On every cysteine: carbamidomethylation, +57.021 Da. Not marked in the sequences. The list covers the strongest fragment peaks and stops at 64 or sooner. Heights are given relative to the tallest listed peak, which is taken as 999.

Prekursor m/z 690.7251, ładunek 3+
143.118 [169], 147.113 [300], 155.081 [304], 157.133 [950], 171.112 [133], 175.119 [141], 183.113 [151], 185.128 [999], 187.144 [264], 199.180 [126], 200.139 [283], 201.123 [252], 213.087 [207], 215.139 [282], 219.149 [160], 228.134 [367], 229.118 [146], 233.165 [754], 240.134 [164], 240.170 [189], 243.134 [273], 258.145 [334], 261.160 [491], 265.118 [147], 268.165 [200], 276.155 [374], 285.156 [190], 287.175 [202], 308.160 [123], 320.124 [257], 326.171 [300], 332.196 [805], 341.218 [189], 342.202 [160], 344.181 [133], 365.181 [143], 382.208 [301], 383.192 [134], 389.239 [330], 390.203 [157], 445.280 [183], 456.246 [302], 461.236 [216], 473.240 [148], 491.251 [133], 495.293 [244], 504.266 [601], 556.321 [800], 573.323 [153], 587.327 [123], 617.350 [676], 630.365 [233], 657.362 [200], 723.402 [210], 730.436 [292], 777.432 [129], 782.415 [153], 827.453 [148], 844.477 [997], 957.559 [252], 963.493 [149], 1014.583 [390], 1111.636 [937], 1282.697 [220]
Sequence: AIFIETIGNPGINLIDIEK
Est. probability: 0.99
Calculated mass: 2069.1409 Da
Explained intensity: 80%
Protein match: Methionine gamma-lyase MdeA (mdeA, L7VPS5)
Organism: Thermoclostridium stercorarium
Neutral mass: 2069.153 Da
Residues whose order the peaks leave open: A1-I2, E5-I7, G8-N9
Annotation: 185.13 = b(2), 844.48 = y(7), 157.13 = a(2), 1111.64 = y(10), 332.20 = b(3), 556.32 = y(10)²⁺, 233.17 = int. IF-CO, 617.35 = y(5), 504.27 = y(4), 261.16 = int. IF, 1014.58 = y(9), 276.16 = y(2), 228.13 = int. IN, 258.15 = y(2)-H2O, 389.24 = y(3), 155.08 = int. PG, 456.25 = int. NLID, 382.21 = int. IGNP, 147.11 = y(1), 326.17 = int. IET-H2O, 730.44 = y(6), 200.14 = int. IN-CO, 215.14 = int. TI, 243.13 = int. IE, 187.14 = int. TI-CO, 201.12 = int. ID-CO, 957.56 = y(8), 495.29 = int. PGINL, 1282.70 = y(12), 268.17 = int. PGI, 657.36 = b(6)-H2O, 285.16 = int. IGN, 341.22 = int. INL, 445.28 = b(4), 143.12 = int. IG-CO, 342.20 = int. LID, 390.20 = int. FIE, 229.12 = int. ID, 171.11 = int. IG, 491.25 = int. FIET, 344.18 = int. IET

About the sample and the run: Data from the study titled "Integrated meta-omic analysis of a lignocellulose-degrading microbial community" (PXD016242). Experimental condition: organism: SEM1b microbial consortium (Ruminiclostridium thermocellum, Coprothermobacter proteolyticus, Methanothermobacter thermautotrophicus and others); material: cells from culture; medium: spruce cellulose medium; time: 23 h. The protease used was trypsin. Precursors were fragmented using HCD; instrument: Q Exactive.